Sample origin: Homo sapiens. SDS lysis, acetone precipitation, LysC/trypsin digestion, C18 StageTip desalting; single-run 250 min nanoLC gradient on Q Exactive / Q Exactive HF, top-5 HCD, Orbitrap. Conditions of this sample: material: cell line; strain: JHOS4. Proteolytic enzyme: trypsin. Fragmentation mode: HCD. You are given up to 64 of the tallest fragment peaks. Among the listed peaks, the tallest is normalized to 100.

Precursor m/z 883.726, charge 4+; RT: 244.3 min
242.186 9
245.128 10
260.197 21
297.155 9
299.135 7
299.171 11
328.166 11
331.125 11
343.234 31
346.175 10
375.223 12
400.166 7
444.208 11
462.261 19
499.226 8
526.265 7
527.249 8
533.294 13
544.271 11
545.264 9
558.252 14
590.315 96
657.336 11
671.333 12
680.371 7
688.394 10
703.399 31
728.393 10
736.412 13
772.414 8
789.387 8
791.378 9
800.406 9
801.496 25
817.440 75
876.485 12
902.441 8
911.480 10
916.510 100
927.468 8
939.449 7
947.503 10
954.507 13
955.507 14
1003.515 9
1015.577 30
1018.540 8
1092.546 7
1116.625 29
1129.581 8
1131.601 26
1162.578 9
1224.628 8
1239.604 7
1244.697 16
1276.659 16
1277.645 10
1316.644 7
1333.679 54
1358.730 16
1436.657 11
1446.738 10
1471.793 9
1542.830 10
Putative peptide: KLTPFTISENLNLALNSASAIGC[Carbamidomethyl]TVVNIGASDLK (confident)
PTMs: carbamidomethylation on C23
Intensity explained: 68%
Bond coverage: 19 of 33
Protein: Plastin-1 (PLS1, Q14651)
Protein positions: 186-219
Precursor neutral mass: 3530.875 Da
Order taken from the database: K1-L2, P4-I7, S8-N10, A14-I21, L33-K34
Annotation:
916.510: y9
590.315: y6
817.440: y8
1333.679: y13
703.399: y7
343.234: b3
1015.577: y10
1116.625: y11
1131.601: b10
801.496: b7
260.197: y2
462.261: y4
1276.659: y12
1358.730: b12
1244.697: b11
533.294: y5
736.412: b13++
876.485: b16-H2O++
375.223: y3
444.208: internal ISEN
299.171: internal NLA
331.125: internal SEN
328.166: internal TPF-H2O
245.128: internal PF
346.175: internal TPF
242.186: b2
1316.644: y13-NH3